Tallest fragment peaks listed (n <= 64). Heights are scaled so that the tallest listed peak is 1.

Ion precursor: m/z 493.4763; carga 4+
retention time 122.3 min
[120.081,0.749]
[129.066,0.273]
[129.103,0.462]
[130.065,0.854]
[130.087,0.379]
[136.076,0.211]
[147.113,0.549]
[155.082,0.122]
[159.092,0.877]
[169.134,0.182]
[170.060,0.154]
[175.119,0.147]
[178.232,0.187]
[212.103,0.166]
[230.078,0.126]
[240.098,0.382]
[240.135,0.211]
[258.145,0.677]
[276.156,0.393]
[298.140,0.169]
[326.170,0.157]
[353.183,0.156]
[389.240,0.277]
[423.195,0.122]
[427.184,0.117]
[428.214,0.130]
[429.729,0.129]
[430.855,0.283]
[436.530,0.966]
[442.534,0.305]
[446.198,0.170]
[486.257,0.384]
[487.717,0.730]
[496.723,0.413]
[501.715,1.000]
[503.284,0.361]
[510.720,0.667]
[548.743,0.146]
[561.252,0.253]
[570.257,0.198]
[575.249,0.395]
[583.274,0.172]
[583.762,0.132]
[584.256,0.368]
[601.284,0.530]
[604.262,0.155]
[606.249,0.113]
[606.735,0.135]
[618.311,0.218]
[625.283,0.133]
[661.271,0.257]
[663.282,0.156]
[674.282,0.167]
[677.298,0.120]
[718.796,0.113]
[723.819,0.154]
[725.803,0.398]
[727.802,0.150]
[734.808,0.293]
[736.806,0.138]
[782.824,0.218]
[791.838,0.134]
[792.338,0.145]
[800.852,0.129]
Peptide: EQLGPVTQEFWDNLEK and a calcium ion in place of two protons (+37.947 Da), position not fixed by the fragments
Conf.: 90%
Neutral mass: 1969.876 Da
Interpreted peaks: 120.081 imm. F, 129.103 y1-18, 130.087 y1-17, 147.113 y1, 159.092 imm. W, 240.098 b2-18, 258.145 y2-18, 276.156 y2, 353.183 b3-18, 389.240 y3, 428.214 b4, 486.257 y4-17, 503.284 y4, 601.284 y5-17, 618.311 y5, 674.282 y10^2, 723.819 y11^2, 792.338 y13-17^2, 800.852 y13^2

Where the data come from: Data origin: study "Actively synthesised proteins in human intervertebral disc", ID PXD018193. Organism: Homo sapiens. The sample: material: nucleus pulposus; treatment: ex vivo explant culture with heavy arginine and lysine in hypoxia (1% oxygen); time: 7 days; medium: arginine- and lysine-free alpha-MEM with 10% dialysed FBS, Arg6 and Lys4. The peptides result from digestion with trypsin. The mass spectrometer used was Orbitrap Fusion Lumos, with HCD as the fragmentation method.